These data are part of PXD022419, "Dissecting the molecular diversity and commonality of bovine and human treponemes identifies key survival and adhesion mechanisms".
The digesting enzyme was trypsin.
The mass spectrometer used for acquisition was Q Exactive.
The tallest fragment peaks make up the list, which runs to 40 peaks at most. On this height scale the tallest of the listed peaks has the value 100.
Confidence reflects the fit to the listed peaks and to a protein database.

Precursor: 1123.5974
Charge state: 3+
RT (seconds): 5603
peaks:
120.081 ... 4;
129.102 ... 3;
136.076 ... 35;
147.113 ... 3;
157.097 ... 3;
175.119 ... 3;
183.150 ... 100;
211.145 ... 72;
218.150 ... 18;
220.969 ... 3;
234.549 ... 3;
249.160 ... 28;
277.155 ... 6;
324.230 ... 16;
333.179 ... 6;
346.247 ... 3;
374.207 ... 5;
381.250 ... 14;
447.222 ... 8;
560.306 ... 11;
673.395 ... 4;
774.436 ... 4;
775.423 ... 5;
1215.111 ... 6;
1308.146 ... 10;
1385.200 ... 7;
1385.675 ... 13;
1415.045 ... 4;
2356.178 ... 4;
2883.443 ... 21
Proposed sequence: YIPIIGVDATTEAVEAIRDGYLYATILNDAK (probable, 90%)
Modified residues: none
Bond coverage: 10 of 30
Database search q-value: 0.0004
Neutral mass: 3367.770 Da
Peaks accounted for: 129.102 (y1-H2O+), 136.076 (Y immonium), 147.113 (y1+), 218.150 (y2+), 249.160 (a2+), 277.155 (b2+), 324.230 (internal-IPI), 333.179 (y3+), 374.207 (b3+), 381.250 (internal-PIIG), 447.222 (y4+), 560.306 (y5+), 673.395 (y6+), 774.436 (y7+), 1385.200 (y26++)